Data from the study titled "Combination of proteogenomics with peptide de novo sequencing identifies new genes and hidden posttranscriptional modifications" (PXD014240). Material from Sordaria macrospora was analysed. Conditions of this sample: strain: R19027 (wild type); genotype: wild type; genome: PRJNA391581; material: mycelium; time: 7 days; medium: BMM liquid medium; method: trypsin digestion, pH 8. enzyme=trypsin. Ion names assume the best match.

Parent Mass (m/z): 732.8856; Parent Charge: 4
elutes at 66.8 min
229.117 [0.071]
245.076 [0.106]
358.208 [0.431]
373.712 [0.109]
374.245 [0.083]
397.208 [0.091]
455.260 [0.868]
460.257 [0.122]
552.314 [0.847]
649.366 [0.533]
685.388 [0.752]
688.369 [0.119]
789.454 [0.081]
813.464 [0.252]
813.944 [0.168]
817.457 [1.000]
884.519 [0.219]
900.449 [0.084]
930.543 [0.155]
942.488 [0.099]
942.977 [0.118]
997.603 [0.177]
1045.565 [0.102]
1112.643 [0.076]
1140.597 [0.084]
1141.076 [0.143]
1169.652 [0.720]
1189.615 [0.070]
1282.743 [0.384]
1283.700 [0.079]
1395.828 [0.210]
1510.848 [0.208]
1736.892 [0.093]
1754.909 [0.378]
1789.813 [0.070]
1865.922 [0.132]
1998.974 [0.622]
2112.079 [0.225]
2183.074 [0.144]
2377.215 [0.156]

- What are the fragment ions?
  y3 at 374.25, y6 at 685.39, y8 at 884.52, y9 at 997.60, y10 at 1112.64, y11 at 1169.65, y12 at 1282.74, y13 at 1395.83, y14 at 1510.85, y16 at 1754.91, y17^2+ at 942.49, y18 at 1998.97, y19 at 2112.08, y20 at 2183.07, y21^2+ at 1140.60, y22 at 2377.22, b4 at 358.21, b5 at 455.26, b6 at 552.31, b7 at 649.37, b8^2+ at 373.71, b9 at 817.46, b10 at 930.54, b11 at 1045.57, y16-H2O at 1736.89, y17-H2O at 1865.92, b18-NH3^2+ at 900.45, int(LD) at 229.12, int(DE) at 245.08, int(PALD) at 397.21, int(PPPPA) at 460.26

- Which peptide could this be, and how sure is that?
  KSAAPPPPALDEEDDLLGDLAKPVDQVK
Probability correct: 99%
Not ruled out: none

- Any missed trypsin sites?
  Cleavage did not occur after K1; the total is 1.